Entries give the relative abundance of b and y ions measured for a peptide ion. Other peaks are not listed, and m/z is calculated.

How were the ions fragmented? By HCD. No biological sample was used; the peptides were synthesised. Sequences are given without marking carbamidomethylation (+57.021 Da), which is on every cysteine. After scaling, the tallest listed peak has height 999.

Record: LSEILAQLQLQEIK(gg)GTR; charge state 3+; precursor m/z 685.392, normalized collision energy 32
175.119	180	y1
201.123	440	b2
276.167	50	y2
330.166	689	b3
333.188	559	y3
443.250	350	b4
473.259	30	y7++
529.801	100	y8++
556.334	110	b5
575.326	529	y4
593.831	30	y9++
627.371	60	b6
650.373	170	y10++
688.410	430	y5
714.402	100	y11++
749.920	220	y12++
755.430	150	b7
806.462	120	y13++
817.453	709	y6
863.005	60	y14++
868.514	50	b8
945.511	999	y7
971.042	40	y16++
996.572	40	b9
1058.595	939	y8
1186.654	679	y9
1299.738	430	y10
1427.797	130	y11
1498.834	90	y12

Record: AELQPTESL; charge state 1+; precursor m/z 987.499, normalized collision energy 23
201.087	20	b2
314.171	30	b3
442.230	70	b4
539.282	20	b5
546.277	999	y5
640.330	40	b6
674.336	70	y6
769.373	170	b7
787.420	50	y7
856.405	100	b8

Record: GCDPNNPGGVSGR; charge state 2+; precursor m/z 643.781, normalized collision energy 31
175.119	20	y1
218.059	90	b2
232.140	40	y2
315.172	20	y7++
319.172	130	y3
333.086	110	b3
418.241	30	y4
475.262	60	y5
477.741	310	y10++
532.284	80	y6
535.255	60	y11++
544.182	40	b5
629.337	999	y7
658.225	90	b6
743.379	170	y8
857.422	100	y9
954.475	440	y10
968.389	20	b10
1069.502	140	y11

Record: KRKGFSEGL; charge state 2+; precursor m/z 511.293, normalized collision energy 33
132.102	420	y1
189.123	609	y2
285.203	80	b2
352.714	230	b6++
413.298	90	b3
417.235	969	b7++
445.746	999	b8++
447.246	60	y8++
617.388	350	b5
704.420	230	b6
737.383	120	y7
833.463	589	b7
890.484	270	b8
893.484	100	y8

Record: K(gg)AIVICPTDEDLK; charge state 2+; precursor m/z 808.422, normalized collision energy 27
147.113	50	y1
260.197	130	y2
314.182	360	b2
375.224	40	y3
427.266	809	b3
504.266	110	y4
526.335	490	b4
595.292	40	y10++
619.293	60	y5
639.419	400	b5
678.827	20	b11++
799.449	260	b6
817.394	539	y7
977.424	859	y8
1090.509	889	y9
1112.577	20	b9
1189.577	999	y10
1302.661	719	y11
1356.646	80	b11
1373.698	140	y12

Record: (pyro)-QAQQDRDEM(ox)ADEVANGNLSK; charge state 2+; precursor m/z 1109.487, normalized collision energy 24
147.113	160	y1
234.145	400	y2
347.229	140	y3
461.272	170	y4
518.293	340	y5
632.336	420	y6
703.373	599	y7
802.442	320	y8
825.349	250	b7
832.881	909	y15++
931.484	999	y9
954.391	280	b8
992.919	430	b18++
1046.511	150	y10
1264.584	170	y12
1287.491	679	b11
1393.626	260	y13
1416.533	400	b12
1515.602	509	b13
1586.639	360	b14
1700.682	210	b15

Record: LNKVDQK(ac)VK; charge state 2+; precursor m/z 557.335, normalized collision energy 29
147.113	220	y1
228.134	220	b2
246.181	80	y2
356.229	100	b3
416.287	80	y3
434.748	40	b7++
443.771	819	y7++
455.298	220	b4
484.282	50	b8++
500.793	779	y8++
544.345	230	y4
570.325	100	b5
659.372	769	y5
698.383	20	b6
758.441	999	y6
868.489	110	b7
886.536	549	y7
967.557	110	b8
1000.579	80	y8